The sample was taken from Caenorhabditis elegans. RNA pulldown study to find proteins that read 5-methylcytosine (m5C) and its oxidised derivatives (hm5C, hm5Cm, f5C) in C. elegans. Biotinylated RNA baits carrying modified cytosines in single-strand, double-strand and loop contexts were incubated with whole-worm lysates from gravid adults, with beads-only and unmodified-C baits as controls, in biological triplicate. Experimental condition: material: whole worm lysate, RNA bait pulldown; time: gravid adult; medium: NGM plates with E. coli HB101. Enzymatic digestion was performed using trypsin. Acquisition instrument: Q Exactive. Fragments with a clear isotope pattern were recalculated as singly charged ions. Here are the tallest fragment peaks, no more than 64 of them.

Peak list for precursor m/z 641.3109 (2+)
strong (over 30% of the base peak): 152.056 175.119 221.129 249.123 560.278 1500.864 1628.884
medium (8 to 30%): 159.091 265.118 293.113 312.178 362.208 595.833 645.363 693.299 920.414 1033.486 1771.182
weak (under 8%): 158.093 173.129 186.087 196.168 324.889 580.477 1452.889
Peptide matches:
1. TFIVQMEEER, 90%
Modified residues: none
Calculated mass: 1280.6071 Da
Backbone bonds with an ion: 3 of 9
Protein match: SKN-1 Dependent Zygotic transcript (sdz-30, O02297)
Observed mass: 1280.607 Da
What each peak is:
175.119	y1 +R
920.414	y7
249.123	b2 +TF
362.208	b3 +I
158.093	y1-NH3
221.129	a2